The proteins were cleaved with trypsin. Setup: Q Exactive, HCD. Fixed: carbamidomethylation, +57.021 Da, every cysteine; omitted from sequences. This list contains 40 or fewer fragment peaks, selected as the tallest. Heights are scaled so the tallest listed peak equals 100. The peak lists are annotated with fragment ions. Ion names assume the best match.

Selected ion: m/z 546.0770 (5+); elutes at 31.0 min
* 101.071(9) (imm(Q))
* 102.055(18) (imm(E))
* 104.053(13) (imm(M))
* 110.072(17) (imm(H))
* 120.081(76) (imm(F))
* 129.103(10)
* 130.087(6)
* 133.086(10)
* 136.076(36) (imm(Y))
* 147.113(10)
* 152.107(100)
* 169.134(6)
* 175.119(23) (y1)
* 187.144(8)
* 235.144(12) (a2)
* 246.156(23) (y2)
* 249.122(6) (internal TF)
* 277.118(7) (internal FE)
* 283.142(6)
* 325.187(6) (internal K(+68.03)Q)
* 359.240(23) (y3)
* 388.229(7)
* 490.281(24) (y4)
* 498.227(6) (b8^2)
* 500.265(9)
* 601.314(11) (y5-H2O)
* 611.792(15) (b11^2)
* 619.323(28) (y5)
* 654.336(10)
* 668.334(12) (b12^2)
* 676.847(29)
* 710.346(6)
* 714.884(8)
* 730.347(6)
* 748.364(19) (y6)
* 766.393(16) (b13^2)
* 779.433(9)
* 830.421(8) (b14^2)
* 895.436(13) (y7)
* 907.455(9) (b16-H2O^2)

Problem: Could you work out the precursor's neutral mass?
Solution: 2725.349 Da, obtained as 5 × (m/z − 1.00728).

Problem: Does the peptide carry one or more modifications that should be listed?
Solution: Yes, namely crotonylation on K13.

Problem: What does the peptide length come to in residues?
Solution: Length: 23 residues.

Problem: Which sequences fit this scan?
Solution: VYYHHTGHIGGIK(+68.03)QATFEEMIAR
How sure: 0.99

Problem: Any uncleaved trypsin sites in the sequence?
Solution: No, none.

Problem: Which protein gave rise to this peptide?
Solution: Large ribosomal subunit protein uL13 (rplM, P0AA12), residues 73 to 95.

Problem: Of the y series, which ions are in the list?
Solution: y1, y2, y3, y4, y5, y6 and y7.

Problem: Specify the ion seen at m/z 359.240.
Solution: m/z 359.240: y3, the last 3 residues (IAR), charge 1+.